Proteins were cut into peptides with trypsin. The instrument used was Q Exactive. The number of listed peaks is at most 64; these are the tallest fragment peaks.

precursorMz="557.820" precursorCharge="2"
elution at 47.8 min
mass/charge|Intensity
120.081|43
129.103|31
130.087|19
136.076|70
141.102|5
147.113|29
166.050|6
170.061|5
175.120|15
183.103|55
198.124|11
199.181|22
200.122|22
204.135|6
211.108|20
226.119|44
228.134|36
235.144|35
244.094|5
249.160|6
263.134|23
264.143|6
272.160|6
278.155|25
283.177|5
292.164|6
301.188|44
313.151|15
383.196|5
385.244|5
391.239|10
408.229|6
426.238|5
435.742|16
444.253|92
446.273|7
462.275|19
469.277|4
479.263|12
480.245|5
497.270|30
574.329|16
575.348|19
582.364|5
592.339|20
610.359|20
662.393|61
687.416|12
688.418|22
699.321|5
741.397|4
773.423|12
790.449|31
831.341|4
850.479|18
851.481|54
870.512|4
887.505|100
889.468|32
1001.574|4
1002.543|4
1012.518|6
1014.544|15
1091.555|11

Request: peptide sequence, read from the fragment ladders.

Precursor m/z 557.820, charge 2+, neutral mass 1113.625 Da.

y-ion ladder, read starting at the C-terminus, from H2O plus a proton (19.018):
y1 147.113: +128.095 = K
y2 278.155: +131.042 = M
y3 391.239: +113.084 = L/I
y4 462.275: +71.036 = A
y6 662.393: +200.118 = a gap, perhaps L/I + S, or T + V
y7 790.449: +128.056 = Q
y8 887.505: +97.056 = P
Interval from the last y ion to the full peptide (MH+): 227.13 = a gap, perhaps A + R, or L/I + N, or Q + V

That gives [227.13 Da]PQ[200.118 Da]ALMK; these steps do not settle the rest. Each L may be isoleucine.

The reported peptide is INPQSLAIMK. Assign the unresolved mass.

227.13 Da is IN, whose residues add up to 227.127.
200.118 Da is SL, whose residues add up to 200.116.
Whole peptide: calculated 1113.622 Da, measured 1113.625.

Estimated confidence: 0.99
Fragment assignments: 887.505 -> y8, 444.253 -> y8++, 662.393 -> y6, 228.134 -> b2, 129.103 -> y1-H2O, 790.449 -> y7, 497.270 -> PQSLA internal, 147.113 -> y1, 278.155 -> y2, 610.359 -> PQSLAI internal, 211.108 -> b2-NH3, 462.275 -> y4, 130.087 -> y1-NH3, 435.742 -> y8-NH3++, 313.151 -> PQS internal, 773.423 -> y7-NH3, 391.239 -> y3, 272.160 -> SLA internal, 426.238 -> PQSL internal, 385.244 -> SLAI internal
Probable second peptide in the scan: VYYLQSALR (2+), giving 175.120 -> y1, 446.273 -> y4, 574.329 -> y5, 687.416 -> y6, 850.479 -> y7